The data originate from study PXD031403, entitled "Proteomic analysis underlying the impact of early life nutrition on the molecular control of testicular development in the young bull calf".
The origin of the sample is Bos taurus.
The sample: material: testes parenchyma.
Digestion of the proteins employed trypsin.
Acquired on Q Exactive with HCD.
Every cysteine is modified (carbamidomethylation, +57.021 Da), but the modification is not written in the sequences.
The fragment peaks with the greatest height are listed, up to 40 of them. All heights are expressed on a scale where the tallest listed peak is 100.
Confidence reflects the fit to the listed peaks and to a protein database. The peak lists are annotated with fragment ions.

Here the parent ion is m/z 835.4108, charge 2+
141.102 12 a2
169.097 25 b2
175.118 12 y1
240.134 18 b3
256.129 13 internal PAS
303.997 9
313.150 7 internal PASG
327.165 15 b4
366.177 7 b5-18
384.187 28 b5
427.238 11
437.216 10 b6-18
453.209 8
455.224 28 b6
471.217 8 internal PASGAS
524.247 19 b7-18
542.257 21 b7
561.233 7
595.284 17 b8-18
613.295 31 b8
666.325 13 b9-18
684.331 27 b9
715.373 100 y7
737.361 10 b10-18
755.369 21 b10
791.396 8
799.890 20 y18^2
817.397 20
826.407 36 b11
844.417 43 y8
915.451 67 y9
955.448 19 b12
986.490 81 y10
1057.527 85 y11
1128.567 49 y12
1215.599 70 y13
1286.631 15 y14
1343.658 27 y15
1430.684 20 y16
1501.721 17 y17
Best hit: APASGASAAAAEPAGSVER, probability 0.99
PTMs: none | Error: +0.2 ppm | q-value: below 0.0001 | Protein match: E3 ubiquitin-protein ligase RNF213 (LOC509283, A0A3Q1LV49) | Position in protein: 319-337 | Measured neutral mass: 1668.807 Da | Order taken from the database: P13-E18